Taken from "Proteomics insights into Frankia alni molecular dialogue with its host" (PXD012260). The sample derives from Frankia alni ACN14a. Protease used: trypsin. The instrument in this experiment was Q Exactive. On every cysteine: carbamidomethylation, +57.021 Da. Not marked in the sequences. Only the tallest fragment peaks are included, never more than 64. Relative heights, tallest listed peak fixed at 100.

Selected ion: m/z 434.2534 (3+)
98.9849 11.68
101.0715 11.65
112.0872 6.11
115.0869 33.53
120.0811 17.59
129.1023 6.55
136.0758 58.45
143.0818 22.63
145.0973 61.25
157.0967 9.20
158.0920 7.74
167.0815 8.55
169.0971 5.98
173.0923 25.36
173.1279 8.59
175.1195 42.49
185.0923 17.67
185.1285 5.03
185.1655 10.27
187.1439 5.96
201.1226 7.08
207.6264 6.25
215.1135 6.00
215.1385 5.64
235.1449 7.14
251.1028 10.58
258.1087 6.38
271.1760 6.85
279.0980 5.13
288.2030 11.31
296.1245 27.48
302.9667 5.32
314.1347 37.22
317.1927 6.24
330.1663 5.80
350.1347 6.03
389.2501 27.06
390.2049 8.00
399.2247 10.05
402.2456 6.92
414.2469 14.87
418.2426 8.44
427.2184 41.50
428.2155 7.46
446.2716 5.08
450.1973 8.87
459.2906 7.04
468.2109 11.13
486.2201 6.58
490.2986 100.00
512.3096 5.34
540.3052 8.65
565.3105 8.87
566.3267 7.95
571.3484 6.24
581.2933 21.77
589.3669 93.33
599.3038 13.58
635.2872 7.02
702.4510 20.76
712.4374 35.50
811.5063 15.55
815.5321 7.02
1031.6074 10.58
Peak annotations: y1 = 175.12; y2 = 288.20; y3 = 389.25; y4 = 490.30; y5 = 589.37; y6 = 702.45; y7 = 815.53; y9 = 1031.61; b2 = 173.09; b5 = 486.22; b6 = 599.30; y1-NH3 = 158.09; y2-NH3 = 271.18; b5-H2O = 468.21; b6-H2O = 581.29; a2 = 145.10; int PS-CO = 157.10; int PS-H2O = 167.08; int AP = 169.10; int VT-CO = 173.13; int PS = 185.09; int TL-CO = 187.14; int VT = 201.12; int TL = 215.14; int PSE-H2O = 296.12; int PSE = 314.13; int SEL = 330.17; int PSEL = 427.22; int PSELI = 540.31; imm R-NH3 = 112.09
Candidates, best first:
  TAPSELIVTTLR: 99%
Mods: none
Calculated monoisotopic mass: 1299.7398 Da
Explained intensity: 62%
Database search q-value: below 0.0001
Protein match: Glycosyl transferase (FRAAL1901, Q0RPI0)
Measured neutral mass: 1299.738 Da